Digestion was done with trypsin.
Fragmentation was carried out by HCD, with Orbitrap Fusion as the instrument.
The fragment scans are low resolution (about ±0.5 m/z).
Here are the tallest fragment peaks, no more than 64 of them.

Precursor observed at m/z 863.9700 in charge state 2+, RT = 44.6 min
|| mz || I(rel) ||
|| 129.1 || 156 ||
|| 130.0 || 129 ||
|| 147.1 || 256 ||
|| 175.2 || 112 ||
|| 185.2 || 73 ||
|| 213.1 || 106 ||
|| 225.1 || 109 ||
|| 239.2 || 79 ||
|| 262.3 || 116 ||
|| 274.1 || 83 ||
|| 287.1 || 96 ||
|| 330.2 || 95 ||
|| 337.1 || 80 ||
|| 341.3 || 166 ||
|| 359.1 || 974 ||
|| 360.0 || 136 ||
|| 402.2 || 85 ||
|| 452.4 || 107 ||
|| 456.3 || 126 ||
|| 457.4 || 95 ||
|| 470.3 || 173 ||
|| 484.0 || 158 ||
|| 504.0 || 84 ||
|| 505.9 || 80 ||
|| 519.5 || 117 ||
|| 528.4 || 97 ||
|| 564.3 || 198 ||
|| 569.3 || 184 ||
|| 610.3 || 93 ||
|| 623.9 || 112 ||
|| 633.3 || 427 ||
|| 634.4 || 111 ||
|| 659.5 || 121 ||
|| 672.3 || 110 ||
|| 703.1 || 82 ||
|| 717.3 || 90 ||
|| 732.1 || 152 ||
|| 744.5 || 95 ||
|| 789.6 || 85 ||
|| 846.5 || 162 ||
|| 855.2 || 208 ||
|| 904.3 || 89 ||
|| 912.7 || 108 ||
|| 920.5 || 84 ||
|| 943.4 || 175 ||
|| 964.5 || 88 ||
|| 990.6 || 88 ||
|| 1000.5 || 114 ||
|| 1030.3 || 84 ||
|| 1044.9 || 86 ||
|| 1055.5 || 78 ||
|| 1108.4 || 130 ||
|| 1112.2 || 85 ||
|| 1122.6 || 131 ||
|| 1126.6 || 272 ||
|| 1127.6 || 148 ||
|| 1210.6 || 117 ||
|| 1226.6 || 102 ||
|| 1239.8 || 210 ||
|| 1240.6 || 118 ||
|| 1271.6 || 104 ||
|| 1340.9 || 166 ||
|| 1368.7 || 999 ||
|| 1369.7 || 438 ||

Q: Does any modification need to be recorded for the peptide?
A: No, there is none to report.

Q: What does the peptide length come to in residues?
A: Residue count: 16.

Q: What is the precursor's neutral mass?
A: With 1.00728 as the proton mass, (m/z − 1.00728) × 2 = 1725.925 Da.

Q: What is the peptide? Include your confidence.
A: VREAQSLISAAIEPDK, probability 99%

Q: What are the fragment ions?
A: 129.1 [y1-H2O], 147.1 [y1], 239.2 [b2-NH3], 262.3 [y2], 359.1 [y3], 360.0 [y3 M+1], 456.3 [b4], 470.3 [y4-H2O], 672.3 [y6], 855.2 [precursor-H2O++], 943.4 [y9], 1055.5 [b10], 1108.4 [b11-H2O], 1126.6 [b11], 1127.6 [b11 M+1], 1239.8 [b12], 1240.6 [b12 M+1], 1271.6 [y12], 1368.7 [b13], 1369.7 [b13 M+1]